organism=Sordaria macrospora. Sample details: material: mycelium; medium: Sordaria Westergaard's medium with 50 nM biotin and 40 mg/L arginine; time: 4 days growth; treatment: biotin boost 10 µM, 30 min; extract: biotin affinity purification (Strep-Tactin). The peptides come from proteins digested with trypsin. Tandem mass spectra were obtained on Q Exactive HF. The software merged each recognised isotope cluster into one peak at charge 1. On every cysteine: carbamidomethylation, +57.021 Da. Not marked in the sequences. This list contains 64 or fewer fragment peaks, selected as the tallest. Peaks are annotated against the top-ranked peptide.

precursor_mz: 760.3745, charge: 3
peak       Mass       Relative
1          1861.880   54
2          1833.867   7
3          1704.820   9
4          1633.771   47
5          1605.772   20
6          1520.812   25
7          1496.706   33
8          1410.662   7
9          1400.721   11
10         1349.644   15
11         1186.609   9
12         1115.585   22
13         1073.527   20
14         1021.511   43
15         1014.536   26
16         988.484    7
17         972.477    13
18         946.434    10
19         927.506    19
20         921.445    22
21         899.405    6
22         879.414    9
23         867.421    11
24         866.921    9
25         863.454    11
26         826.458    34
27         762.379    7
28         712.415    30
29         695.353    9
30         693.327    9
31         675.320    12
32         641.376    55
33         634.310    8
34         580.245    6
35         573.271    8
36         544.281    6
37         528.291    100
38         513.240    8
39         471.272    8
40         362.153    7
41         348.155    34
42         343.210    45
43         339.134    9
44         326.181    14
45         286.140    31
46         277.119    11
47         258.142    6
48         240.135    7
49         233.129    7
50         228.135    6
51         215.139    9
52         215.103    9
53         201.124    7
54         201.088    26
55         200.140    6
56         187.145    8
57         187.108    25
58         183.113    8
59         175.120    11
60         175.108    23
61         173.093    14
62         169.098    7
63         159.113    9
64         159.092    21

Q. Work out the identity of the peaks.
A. [(175.12, "y1 +R"), (343.21, "y3 +PA"), (471.27, "y4 +Q"), (528.29, "y5 +G"), (641.38, "y6 +L"), (712.42, "y7 +A"), (826.46, "y8 +N"), (927.51, "y9 +T"), (1014.54, "y10 +S"), (1115.59, "y11 +T"), (1400.72, "y14 +DGL"), (201.09, "b2 +AE"), (348.16, "b3 +F"), (580.25, "b5 +MT"), (693.33, "b6 +L"), (879.41, "b7 +W"), (326.18, "y3-NH3"), (675.32, "b6-H2O"), (173.09, "a2"), (169.10, "internal PA"), (187.15, "internal TL-CO"), (215.14, "internal TL"), (277.12, "internal EF"), (286.14, "internal DGL"), (159.09, "immonium W")]

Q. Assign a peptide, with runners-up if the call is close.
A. AEFMTLWDGLTSTNALGQPAR (99%)

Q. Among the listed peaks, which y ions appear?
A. y1, y3, y4, y5, y6, y7, y8, y9, y10, y11 and y14.

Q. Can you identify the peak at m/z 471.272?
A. The peak at m/z 471.272 is y4: the last 4 residues (QPAR), charge 1+.

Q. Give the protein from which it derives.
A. AAA+ ATPase domain-containing protein (SMACR_01825, A0A8S9A5U2), residues 241 to 261.

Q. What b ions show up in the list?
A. b2, b3, b5, b6 and b7.